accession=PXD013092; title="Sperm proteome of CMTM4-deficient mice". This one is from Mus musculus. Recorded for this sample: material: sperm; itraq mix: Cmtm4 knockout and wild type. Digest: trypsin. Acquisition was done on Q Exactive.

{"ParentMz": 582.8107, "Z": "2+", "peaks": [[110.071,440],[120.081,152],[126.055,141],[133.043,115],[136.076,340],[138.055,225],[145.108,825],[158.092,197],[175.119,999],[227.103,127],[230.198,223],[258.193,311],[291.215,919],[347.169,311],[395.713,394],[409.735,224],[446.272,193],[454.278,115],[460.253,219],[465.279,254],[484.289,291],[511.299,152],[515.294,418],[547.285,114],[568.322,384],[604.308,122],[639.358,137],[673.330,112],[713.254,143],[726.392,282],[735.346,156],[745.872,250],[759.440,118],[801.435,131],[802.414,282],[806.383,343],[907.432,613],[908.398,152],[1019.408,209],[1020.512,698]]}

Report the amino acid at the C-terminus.
Arginine, i.e. R.

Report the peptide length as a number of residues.
Residues: 9.

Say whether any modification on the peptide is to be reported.
Yes. Modification entry: an iTRAQ 4-plex tag on the N-terminus and carbamidomethylation on C4.

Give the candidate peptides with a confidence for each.
1) [iTRAQ4plex]-LTAC[Carbamidomethyl]ESLAR: 0.99

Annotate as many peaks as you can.
175.119  y1
145.108  whole tag
907.432  y8
806.383  b6
258.193  b1
230.198  a1
158.092  y1-NH3
446.272  y4
735.346  y6
133.043  imm(C(cam))